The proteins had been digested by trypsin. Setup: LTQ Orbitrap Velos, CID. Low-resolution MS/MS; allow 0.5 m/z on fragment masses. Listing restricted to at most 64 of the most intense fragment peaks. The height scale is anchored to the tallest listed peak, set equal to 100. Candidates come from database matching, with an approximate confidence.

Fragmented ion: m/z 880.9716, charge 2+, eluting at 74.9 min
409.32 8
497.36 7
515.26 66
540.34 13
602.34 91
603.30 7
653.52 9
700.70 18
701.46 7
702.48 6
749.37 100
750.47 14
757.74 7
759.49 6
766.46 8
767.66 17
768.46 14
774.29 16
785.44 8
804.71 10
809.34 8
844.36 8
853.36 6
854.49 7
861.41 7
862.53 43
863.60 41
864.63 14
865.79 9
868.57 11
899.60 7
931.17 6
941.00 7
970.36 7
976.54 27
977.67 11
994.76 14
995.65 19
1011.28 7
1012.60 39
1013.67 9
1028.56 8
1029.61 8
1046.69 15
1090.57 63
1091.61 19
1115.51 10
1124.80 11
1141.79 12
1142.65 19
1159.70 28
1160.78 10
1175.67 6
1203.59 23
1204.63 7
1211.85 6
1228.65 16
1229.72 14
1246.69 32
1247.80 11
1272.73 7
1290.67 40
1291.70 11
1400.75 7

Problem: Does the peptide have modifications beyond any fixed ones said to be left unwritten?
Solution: Modifications to report: none.

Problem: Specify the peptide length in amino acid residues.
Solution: Residue count: 16.

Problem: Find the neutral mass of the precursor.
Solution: (m/z − 1.00728) × 2 = 1759.929 Da.

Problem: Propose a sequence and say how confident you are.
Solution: LLMLSINNIFSPADGR
Probability: 99%

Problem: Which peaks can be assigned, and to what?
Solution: 515.26 y_5; 602.34 y_6; 749.37 y_7; 862.53 y_8; 976.54 y_9; 1090.57 y_10; 1203.59 y_11; 1290.67 y_12; 785.44 b_7; 899.60 b_8; 1012.60 b_9; 1159.70 b_10; 1246.69 b_11; 497.36 y_5-H2O; 844.36 y_8-H2O; 1272.73 y_12-H2O; 540.34 b_5-H2O; 653.52 b_6-H2O; 995.65 b_9-NH3; 1142.65 b_10-NH3; 1228.65 b_11-H2O; 603.30 y_6 13C; 750.47 y_7 13C; 977.67 y_9 13C; 1013.67 b_9 13C; 1091.61 y_10 13C; 1160.78 b_10 13C; 1204.63 y_11 13C; 1247.80 b_11 13C; 1291.70 y_12 13C

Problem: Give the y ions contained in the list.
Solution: y5, y6, y7, y8, y9, y10, y11 and y12.

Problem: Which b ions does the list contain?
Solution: b7, b8, b9, b10 and b11.

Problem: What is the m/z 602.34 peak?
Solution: The peak at m/z 602.34 comes from y_6, that is, the last 6 residues (SPADGR), charge 1+.

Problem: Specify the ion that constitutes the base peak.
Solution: The ion at m/z 749.37 is y_7, corresponding to the last 7 residues (FSPADGR), charge 1+.